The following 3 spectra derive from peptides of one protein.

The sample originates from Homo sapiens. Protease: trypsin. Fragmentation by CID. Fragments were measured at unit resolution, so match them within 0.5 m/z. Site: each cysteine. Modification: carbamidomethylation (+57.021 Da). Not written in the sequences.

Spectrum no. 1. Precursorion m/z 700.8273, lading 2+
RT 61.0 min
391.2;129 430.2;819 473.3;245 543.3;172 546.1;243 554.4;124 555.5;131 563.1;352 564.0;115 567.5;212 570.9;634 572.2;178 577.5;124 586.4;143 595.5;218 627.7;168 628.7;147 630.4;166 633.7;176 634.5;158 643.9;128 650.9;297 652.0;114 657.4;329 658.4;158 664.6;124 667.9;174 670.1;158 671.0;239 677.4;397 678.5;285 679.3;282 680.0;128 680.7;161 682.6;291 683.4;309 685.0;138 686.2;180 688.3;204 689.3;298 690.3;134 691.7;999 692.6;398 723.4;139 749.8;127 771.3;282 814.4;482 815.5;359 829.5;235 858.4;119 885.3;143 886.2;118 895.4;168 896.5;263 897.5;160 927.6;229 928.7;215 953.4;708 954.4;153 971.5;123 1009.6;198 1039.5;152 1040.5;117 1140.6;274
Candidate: [Carbamyl]-GCPDVQASLPDAK
Chance of being right: 0.85
Runners-up: other - 0.15
Fragment annotation: {"y4": 430.2, "b4": 473.3, "y5": 543.3, "y11++": 570.9, "y6": 630.4, "y12++": 650.9, "precursor-H2O++": 691.7, "b7": 771.3, "y8": 829.5, "b8": 858.4, "b9-H2O": 953.4, "b9": 971.5, "y11": 1140.6}

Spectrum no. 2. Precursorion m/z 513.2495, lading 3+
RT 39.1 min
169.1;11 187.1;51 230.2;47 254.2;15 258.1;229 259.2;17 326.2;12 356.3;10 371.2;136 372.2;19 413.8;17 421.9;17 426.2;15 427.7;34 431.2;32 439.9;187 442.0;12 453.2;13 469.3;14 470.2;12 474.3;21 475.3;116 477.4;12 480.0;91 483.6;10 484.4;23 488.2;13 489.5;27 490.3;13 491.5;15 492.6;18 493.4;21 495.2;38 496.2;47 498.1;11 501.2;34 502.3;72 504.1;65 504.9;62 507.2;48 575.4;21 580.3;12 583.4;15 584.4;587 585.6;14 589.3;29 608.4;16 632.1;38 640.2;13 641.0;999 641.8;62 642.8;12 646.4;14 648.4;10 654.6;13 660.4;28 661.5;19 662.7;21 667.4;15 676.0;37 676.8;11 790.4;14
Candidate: AWLMSAPNSGPHNR
Chance of being right: 0.99
Runners-up: none
Fragment annotation: {"a2": 230.2, "b2": 258.1, "b3": 371.2, "b3 isotope": 372.2, "y8++": 439.9, "a4": 474.3, "y9++": 475.3, "b9++": 480.0, "b4-H2O": 484.4, "b4": 502.3, "y11-H2O++": 575.4, "y11++": 584.4, "b5": 589.3, "y12++": 641.0, "b6": 660.4}

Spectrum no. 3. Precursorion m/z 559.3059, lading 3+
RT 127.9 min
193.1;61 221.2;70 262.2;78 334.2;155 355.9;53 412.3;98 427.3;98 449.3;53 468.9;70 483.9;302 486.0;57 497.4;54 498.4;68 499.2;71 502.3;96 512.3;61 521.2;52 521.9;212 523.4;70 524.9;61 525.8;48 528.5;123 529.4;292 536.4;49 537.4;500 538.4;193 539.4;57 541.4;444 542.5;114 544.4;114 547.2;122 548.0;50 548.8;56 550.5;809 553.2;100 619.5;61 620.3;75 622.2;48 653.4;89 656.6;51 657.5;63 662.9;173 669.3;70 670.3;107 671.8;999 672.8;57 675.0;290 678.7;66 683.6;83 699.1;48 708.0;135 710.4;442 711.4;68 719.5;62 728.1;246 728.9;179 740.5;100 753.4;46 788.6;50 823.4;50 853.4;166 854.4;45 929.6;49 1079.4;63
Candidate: LNGALDGVILGDYLSR
Chance of being right: 0.99
Runners-up: none
Fragment annotation: {"y2": 262.2, "y7++": 412.3, "b9++": 427.3, "y8++": 468.9, "b10++": 483.9, "b11++": 512.3, "y10++": 547.2, "y5": 653.4, "b14++": 708.0, "y6": 710.4, "y6 isotope": 711.4, "b8": 740.5, "y7": 823.4, "b9": 853.4, "b9 isotope": 854.4}

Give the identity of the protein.
N-acetylmuramoyl-L-alanine amidase (PGLYRP2, Q96PD5).

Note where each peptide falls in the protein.
AWLMSAPNSGPHNR (52-65), GCPDVQASLPDAK (195-207), LNGALDGVILGDYLSR (273-288).

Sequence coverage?
Residue count: 43 covered of 576 total (7%).